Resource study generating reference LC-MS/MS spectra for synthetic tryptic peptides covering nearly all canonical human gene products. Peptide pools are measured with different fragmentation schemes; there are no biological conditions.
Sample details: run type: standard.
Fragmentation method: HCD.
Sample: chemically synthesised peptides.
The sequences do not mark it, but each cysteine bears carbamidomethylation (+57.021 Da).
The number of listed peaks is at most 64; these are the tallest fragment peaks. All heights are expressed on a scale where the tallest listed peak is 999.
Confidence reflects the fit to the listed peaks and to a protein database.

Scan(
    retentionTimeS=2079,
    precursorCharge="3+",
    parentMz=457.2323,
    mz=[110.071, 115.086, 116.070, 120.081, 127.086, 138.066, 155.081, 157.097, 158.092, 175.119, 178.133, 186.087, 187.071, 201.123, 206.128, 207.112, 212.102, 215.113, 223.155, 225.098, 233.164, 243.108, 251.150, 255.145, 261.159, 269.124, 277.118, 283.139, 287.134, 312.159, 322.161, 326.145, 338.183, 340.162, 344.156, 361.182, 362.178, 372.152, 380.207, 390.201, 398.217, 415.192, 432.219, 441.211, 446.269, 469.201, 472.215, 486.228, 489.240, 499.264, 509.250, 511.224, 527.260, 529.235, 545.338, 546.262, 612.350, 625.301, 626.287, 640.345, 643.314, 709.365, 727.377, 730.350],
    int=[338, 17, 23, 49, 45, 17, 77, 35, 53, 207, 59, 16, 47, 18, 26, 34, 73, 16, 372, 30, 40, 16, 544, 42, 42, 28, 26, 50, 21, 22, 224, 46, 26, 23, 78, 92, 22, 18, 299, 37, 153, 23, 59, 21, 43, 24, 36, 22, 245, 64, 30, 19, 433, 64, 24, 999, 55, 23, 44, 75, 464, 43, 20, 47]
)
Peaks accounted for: 175.119 y1; 361.182 y3; 432.219 y4; 489.240 y5; 546.262 y6; 643.314 y7; 322.161 y7++; 730.350 y8; 251.150 b2; 398.217 b3; 527.260 b4; 640.345 b5; 727.377 b6; 158.092 y1-NH3; 287.134 y2-NH3; 344.156 y3-NH3; 415.192 y4-NH3; 472.215 y5-NH3; 529.235 y6-NH3; 625.301 y7-H2O; 626.287 y7-NH3; 380.207 b3-H2O; 509.250 b4-H2O; 709.365 b6-H2O; 223.155 a2; 499.264 a4; 612.350 a5; 127.086 internal PG-CO; 155.081 internal PG; 186.087 internal GGA; 187.071 internal GE; 201.123 internal IS; 212.102 internal PGG; 233.164 internal LF-CO; 243.108 internal GGAG; 261.159 internal LF; 277.118 internal FE; 283.139 internal PGGA; 340.162 internal PGGAG; 390.201 internal LFE; 469.201 internal PGGAGE; 110.071 immonium H; 120.081 immonium F
Leading candidate: HLFEISPGGAGER
Certainty: 0.99
Formula: C60H92N18O19
Precursor mass error: -2.6 ppm
Measured neutral mass: 1368.675 Da